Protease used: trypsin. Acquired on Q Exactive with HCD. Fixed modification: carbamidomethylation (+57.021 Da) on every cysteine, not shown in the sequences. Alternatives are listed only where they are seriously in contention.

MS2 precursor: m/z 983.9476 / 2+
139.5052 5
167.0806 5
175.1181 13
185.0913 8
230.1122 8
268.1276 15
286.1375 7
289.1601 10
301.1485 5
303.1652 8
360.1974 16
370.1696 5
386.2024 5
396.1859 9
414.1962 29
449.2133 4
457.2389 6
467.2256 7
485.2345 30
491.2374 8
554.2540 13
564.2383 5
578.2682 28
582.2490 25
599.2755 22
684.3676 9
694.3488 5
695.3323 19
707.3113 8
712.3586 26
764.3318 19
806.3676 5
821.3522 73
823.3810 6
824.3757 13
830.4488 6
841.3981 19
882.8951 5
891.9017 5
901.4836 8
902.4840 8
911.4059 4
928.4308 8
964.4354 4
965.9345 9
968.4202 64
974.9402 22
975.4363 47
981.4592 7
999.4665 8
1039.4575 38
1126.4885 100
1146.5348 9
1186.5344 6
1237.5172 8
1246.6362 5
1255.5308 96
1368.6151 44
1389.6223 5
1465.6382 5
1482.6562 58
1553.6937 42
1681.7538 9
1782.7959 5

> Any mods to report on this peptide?
No.

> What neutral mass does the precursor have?
Neutral mass = 2 × (m/z − 1.00728) = 1965.881 Da.

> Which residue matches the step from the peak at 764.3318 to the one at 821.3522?
The two peaks differ by 57.0204; this matches glycine (G), residue mass 57.0215.

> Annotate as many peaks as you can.
y1 at 175.1181, y2 at 289.1601, y3 at 360.1974, y4 at 491.2374, y5 at 578.2682, y6 at 707.3113, y7 at 764.3318, y8 at 821.3522, y9 at 968.4202, y10 at 1039.4575, y11 at 1126.4885, y12 at 1255.5308, y13 at 1368.6151, y14 at 1482.6562, y15 at 1553.6937, y16 at 1681.7538, y17 at 1782.7959, y17 2+ at 891.9017, b2 at 185.0913, b3 at 286.1375, b4 at 414.1962, b5 at 485.2345, b6 at 599.2755, b7 at 712.3586, b8 at 841.3981, b9 at 928.4308, b10 at 999.4665, b11 at 1146.5348, b14 at 1389.6223, y12-H2O at 1237.5172, y14-NH3 at 1465.6382, y17-H2O 2+ at 882.8951, b2-H2O at 167.0806, b3-H2O at 268.1276, b4-H2O at 396.1859, b5-H2O at 467.2256, b6-NH3 at 582.2490, b7-H2O at 694.3488, b7-NH3 at 695.3323, b8-NH3 at 824.3757, b9-NH3 at 911.4059, b10-H2O at 981.4592, b12-NH3 at 1186.5344, a4 at 386.2024, a5 at 457.2389, a7 at 684.3676, p-H2O 2+ at 974.9402, p-NH3 2+ at 975.4363, TQ internal at 230.1122, TQA internal at 301.1485

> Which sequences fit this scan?
* PSTQANLESAFGGESMANR (99%)